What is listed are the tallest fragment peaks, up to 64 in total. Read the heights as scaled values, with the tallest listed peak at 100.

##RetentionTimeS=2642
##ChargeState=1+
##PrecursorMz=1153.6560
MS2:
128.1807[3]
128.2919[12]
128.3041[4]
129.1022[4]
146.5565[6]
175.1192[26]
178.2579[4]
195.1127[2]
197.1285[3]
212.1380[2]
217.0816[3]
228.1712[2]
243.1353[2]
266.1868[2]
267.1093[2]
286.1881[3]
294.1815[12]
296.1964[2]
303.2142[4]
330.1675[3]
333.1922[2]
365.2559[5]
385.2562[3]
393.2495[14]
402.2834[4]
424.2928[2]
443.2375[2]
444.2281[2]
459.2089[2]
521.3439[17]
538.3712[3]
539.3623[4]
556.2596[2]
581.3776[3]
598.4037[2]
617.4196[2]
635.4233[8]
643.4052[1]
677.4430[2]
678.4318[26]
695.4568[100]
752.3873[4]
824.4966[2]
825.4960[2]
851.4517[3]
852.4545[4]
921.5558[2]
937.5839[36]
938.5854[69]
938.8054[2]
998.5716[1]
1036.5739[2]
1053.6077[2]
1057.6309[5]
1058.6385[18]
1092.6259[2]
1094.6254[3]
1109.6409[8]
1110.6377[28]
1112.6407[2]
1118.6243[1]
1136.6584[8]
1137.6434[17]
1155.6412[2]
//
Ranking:
#1 TDLEPPVVKR | high, 99%
Calculated monoisotopic mass: 1152.6503 Da
Source protein: Protein phosphatase 1 regulatory subunit 12A (PPP1R12A, O14974)
Position in protein: 22-31
Measured neutral mass: 1152.649 Da
Residues whose order the peaks leave open: T1-D2, P6-V7
Assignments:
- y1, 175.12
- y2, 303.21
- y3, 402.28
- y5, 598.40
- y6, 695.46
- y7, 824.50
- y8, 937.58
- b2, 217.08
- b3, 330.17
- b4, 459.21
- b5, 556.26
- b7, 752.39
- b8, 851.45
- y5-NH3, 581.38
- y6-NH3, 678.43
- internal-PP, 195.11
- internal-PV, 197.13
- internal-VK, 228.17
- internal-LE, 243.14
- internal-PPV, 294.18
- internal-PVV, 296.20
- internal-PPVV, 393.25
- internal-PVVK, 424.29
- internal-PPVVK, 521.34
- y7 M+1, 825.50

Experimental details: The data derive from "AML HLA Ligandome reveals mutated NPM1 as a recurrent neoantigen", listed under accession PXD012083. The sample comes from Homo sapiens. Cell lysis, HLA class I capture with W6/32 or HLA-DR capture with L243 on Protein A Sepharose, acetic acid elution, MWCO filtration, C18 StageTip desalting; nanoLC-MS/MS on in-house C18 columns, Orbitrap Elite (patients) or Fusion Lumos (cell lines). Prep note: protease digestion skipped. MS/MS fragmentation: HCD.